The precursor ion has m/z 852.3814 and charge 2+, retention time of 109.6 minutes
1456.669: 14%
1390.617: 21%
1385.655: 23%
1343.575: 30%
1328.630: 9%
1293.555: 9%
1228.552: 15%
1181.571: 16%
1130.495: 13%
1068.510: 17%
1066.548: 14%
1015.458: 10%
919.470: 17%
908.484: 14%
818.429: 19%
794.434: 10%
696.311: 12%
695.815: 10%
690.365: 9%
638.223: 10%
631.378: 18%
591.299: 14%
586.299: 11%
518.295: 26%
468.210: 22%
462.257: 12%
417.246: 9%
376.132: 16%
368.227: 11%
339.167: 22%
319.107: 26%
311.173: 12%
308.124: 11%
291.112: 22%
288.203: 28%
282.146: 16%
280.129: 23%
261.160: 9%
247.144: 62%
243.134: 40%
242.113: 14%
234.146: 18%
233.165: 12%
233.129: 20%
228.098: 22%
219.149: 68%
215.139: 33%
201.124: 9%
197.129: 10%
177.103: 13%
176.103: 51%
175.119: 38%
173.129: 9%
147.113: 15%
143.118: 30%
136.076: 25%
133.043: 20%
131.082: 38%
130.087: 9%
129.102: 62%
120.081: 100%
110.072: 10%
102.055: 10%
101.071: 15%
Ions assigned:
immonium F: 120.081
y1-H2O: 129.102
a1: 131.082
b2: 319.107
y13: 1385.655
a2: 291.112
immonium C(cam): 133.043
y8: 818.429
y2: 234.146
y9: 919.470
y11: 1181.571
b3: 376.132
y1: 147.113
y10: 1066.548
y5: 591.299
y4: 462.257
b5: 638.223
immonium E: 102.055
y6: 690.365
y12: 1328.630
y1-NH3: 130.087
ID: [Carbamidomethyl]-TC[Carbamidomethyl]GFDFTGAVEDISK
P(correct): 0.85
Mods: carbamidomethylation on the N-terminus and carbamidomethylation on C2; Molecular formula: C73H110N18O27S; Precursor error: -1.5 ppm; Share of listed intensity explained: 35%; Bonds covered: 11 of 14; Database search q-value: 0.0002; Protein: Aspartate aminotransferase, mitochondrial (GOT2, P00505); Residues: 186-200; Organism: Homo sapiens; Observed mass: 1702.748 Da

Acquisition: This sample is of Homo sapiens origin. Conditions of this sample: material: skin stratum corneum (tape strip); clinical group: actinic keratosis lesion. Enzymatic digestion was performed using trypsin. Fragmentation was carried out by HCD, with Q Exactive as the instrument.